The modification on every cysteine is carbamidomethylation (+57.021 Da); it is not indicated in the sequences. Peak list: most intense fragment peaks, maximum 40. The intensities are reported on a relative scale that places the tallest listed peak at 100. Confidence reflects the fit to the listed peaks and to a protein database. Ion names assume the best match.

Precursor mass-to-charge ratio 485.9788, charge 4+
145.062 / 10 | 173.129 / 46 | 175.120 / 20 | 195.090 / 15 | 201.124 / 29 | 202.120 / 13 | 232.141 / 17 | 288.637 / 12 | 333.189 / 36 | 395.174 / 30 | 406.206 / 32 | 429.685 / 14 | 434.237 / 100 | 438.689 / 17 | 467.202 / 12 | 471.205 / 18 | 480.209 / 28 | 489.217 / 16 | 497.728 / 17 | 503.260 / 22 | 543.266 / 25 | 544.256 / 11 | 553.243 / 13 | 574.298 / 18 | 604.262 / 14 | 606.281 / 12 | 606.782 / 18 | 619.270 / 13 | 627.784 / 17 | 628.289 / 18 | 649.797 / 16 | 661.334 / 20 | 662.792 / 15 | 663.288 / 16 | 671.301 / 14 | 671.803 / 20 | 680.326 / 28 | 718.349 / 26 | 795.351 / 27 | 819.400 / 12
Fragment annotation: {"int(SG)": 145.062, "y1": 175.120, "b2": 195.090, "y2": 232.141, "y3": 333.189, "b8++": 395.174, "b9-H2O++": 429.685, "y4": 434.237, "b9++": 438.689, "b5": 467.202, "b10-H2O++": 480.209, "b10++": 489.217, "b11++": 553.243, "y5-NH3": 574.298, "b6": 604.262, "y6-NH3": 661.334, "y7-NH3": 718.349, "y8-NH3": 819.400}
Candidate: HGQSGHGQSTQTGSR[Deamidated]TTGR
How sure: fairly high
Mods: citrullination on R15; Chemical formula: C74H121N31O31; Theoretical neutral mass: 1939.8845 Da; Bonds covered: 11 of 18; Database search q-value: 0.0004; Source protein: Filaggrin-2 (FLG2, Q5D862); Protein's organism: Homo sapiens

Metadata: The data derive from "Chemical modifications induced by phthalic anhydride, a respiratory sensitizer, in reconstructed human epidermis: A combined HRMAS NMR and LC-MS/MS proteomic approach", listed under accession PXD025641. Source species: Homo sapiens. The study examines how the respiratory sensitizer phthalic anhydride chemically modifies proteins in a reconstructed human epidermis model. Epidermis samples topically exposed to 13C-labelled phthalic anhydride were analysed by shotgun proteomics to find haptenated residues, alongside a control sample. Conditions of this sample: material: reconstructed human epidermis; treatment: phthalic anhydride (13C). The digestion used trypsin. Acquisition instrument: Q Exactive HF.